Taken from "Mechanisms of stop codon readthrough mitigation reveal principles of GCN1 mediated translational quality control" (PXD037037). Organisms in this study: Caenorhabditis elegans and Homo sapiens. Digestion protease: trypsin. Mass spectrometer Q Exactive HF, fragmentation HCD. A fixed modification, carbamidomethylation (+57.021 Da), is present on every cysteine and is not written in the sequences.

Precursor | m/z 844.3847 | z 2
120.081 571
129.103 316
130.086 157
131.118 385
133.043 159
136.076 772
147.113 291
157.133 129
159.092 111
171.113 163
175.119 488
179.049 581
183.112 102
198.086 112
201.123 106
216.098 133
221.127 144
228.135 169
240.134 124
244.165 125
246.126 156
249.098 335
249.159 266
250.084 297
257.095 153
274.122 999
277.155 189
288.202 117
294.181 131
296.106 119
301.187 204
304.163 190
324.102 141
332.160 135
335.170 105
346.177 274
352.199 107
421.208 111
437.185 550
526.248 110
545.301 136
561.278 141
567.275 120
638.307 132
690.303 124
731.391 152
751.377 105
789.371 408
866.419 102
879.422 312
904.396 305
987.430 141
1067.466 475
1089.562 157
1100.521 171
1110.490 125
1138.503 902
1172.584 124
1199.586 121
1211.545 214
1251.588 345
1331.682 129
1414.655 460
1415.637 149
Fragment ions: y1 +R 175.12, y2 +E 304.16, y5 +EQE 690.30, y6 +V 789.37, y7 +D 904.40, y8 +Y 1067.47, y9 +A 1138.50, y10 +I 1251.59, y11 +Y 1414.66, b2 +LC 274.12, b3 +Y 437.19, a2 246.13, internal YI-CO 249.16, internal YI 277.16, internal CY-CO 296.11, internal CY 324.10, imm. C(cam) 133.04, imm. Y 136.08
Rank 1: LCYIAYDVEQEER
Confidence: 99%
Chemical formula: C73H110N18O26S
Mass error: -0.6 ppm
Intensity explained: 46%
Bonds covered: 9 of 12
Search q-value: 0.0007
Taxon: Caenorhabditis elegans
Neutral mass: 1686.755 Da
Order not shown by the fragments: L1-C2, E9-E11